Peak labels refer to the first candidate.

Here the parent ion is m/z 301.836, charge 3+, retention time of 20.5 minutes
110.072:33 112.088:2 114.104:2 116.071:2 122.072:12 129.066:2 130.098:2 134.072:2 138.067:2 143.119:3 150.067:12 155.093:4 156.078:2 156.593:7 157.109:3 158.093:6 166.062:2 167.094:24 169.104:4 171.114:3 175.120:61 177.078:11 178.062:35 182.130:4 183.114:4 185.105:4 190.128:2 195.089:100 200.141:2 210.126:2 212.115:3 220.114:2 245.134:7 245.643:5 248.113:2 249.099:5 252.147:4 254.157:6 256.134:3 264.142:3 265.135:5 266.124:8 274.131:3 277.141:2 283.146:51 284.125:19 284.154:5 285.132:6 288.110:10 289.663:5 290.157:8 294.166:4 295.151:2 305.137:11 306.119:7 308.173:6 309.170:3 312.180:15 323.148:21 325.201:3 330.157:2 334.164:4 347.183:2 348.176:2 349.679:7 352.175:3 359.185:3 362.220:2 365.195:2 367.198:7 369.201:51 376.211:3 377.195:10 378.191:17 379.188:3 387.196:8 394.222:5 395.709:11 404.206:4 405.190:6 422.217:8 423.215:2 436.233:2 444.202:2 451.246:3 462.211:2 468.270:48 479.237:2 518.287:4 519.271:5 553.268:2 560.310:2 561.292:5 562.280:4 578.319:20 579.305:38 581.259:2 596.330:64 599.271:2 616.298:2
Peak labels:
175.120	y1
312.180	y2
156.593	y2^2
369.201	y3
185.105	y3^2
468.270	y4
596.330	y5
367.198	y6^2
245.134	y6^3
395.709	y7^2
264.142	y7^3
171.114	b2
308.173	b3
436.233	b4
365.195	b7^2
157.109	y1-H2O
158.093	y1-NH3
295.151	y2-NH3
352.175	y3-NH3
451.246	y4-NH3
579.305	y5-NH3
387.196	y7-NH3^2
143.119	a2
167.094	internal GH-CO
195.089	internal GH
266.124	internal HQ
323.148	internal GHQ
422.217	internal GHQV
110.072	H immonium
112.088	R-NH3 immonium
Peptide matches: {"LGHQVGHR": "very strong"}
From protein: Calcium-binding protein 1 (CABP1, Q9NZU7) | Precursor neutral mass: 902.486 Da | Order not fixed by the main ion series: none

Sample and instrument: Organism(s): Homo sapiens. For these spectra the fragmentation method was HCD.